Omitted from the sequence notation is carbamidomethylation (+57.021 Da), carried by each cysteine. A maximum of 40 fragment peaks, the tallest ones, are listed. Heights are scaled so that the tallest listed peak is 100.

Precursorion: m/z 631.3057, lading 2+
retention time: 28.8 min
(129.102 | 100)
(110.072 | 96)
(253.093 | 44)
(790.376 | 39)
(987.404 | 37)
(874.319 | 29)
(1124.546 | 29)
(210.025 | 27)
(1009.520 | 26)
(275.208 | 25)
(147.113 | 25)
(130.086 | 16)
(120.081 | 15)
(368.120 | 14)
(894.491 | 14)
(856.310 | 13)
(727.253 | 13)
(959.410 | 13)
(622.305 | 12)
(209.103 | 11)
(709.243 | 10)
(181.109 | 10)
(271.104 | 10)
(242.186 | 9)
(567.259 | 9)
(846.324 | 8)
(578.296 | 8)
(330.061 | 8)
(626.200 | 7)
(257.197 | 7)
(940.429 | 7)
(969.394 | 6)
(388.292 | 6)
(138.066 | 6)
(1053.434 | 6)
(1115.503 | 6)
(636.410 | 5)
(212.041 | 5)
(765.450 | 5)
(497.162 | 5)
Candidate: HDN(deam)EETFLKK (0.99)
Elemental formula: C55H84N14O20; Share of listed intensity explained: 80%; Cleavages seen: 9 of 9; Source protein: Albumin (ALB, P02768); Location: 152-161
Ion assignments: 129.102 y1-H2O | 110.072 imm H | 253.093 b2 | 987.404 b8 | 874.319 b7 | 1124.546 y9 | 1009.520 y8 | 275.208 y2 | 147.113 y1 | 130.086 y1-NH3 | 120.081 imm F | 368.120 b3 | 894.491 y7 | 856.310 b7-H2O | 727.253 b6 | 959.410 a8 | 622.305 parent-H2O++ | 709.243 b6-H2O | 242.186 int LK | 846.324 a7 | 626.200 b5 | 257.197 y2-H2O | 969.394 b8-H2O | 388.292 y3 | 1115.503 b9 | 636.410 y5 | 765.450 y6 | 497.162 b4

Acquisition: The sample derives from Homo sapiens. Sample details: material: lung tissue; clinical group: lung adenocarcinoma tumor; method: nanoLC-MS/MS, Q Exactive Plus, data-dependent, label-free. MS2 fragmentation method: HCD.